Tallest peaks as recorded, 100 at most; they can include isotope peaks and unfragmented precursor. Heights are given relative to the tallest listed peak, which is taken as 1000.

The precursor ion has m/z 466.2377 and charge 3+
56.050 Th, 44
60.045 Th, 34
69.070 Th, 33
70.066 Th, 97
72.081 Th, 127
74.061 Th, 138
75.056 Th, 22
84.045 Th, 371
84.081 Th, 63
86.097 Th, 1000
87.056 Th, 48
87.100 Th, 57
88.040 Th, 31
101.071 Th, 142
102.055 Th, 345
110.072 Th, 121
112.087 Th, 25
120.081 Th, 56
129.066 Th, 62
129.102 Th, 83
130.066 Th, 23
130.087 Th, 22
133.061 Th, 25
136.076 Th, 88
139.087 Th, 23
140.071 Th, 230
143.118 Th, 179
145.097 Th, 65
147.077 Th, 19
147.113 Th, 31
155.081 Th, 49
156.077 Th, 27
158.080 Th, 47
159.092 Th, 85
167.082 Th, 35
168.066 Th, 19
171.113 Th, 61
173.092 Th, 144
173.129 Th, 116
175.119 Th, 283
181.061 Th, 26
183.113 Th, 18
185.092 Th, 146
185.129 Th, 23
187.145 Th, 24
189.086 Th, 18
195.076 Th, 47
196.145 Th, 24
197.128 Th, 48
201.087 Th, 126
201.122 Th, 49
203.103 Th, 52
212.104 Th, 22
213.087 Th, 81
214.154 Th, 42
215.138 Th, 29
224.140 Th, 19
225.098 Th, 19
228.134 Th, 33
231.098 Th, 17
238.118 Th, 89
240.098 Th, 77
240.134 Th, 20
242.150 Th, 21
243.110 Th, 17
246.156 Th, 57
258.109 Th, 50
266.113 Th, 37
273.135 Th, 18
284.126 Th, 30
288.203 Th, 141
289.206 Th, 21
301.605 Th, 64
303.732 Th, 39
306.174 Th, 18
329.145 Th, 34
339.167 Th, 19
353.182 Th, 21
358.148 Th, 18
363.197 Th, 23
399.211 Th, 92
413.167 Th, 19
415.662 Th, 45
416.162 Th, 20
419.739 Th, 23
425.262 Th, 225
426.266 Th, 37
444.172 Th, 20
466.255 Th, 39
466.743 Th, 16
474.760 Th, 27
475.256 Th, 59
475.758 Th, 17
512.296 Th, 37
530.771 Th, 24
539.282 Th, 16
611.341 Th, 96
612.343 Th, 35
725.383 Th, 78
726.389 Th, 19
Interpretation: ETAEQLNWHIR [99%]
Modifications: none | Theoretical neutral mass: 1395.6895 Da | Matched intensity: 52% | Bond coverage: 7 of 10 | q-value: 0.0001 | Protein match: Methionyl-tRNA formyltransferase (fmt, A0A3F3GYY8) | Position in protein: 219-229 | Precursor neutral mass: 1395.691 Da | Residues whose order the peaks leave open: E1-T2, A3-Q5
Fragment annotation:
- y1, 175.119
- y2, 288.203
- y3, 425.262
- y4, 611.341
- y4++, 306.174
- y5, 725.383
- y5++, 363.197
- y6++, 419.739
- b2, 231.098
- y7-NH3++, 475.256
- y8-H2O++, 539.282
- b2-H2O, 213.087
- b3-H2O, 284.126
- b4-H2O, 413.167
- a1, 102.055
- a2, 203.103
- internal AEQ, 329.145
- immonium T, 74.061
- immonium E-H2O, 84.045
- immonium L/I, 86.097
- immonium N, 87.056
- immonium Q, 101.071
- immonium H, 110.072
- immonium R-NH3, 112.087
- immonium W, 159.092
- immonium L/I 13C, 87.100
- y2 13C, 289.206
- y3 13C, 426.266
- y7-NH3++ 13C, 475.758
- y4 13C, 612.343
- y5 13C, 726.389

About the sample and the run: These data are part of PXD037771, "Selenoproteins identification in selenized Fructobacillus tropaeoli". The biological source of the sample is Fructobacillus tropaeoli. The enzyme used for digestion was trypsin. Instrument: Q Exactive HF, HCD.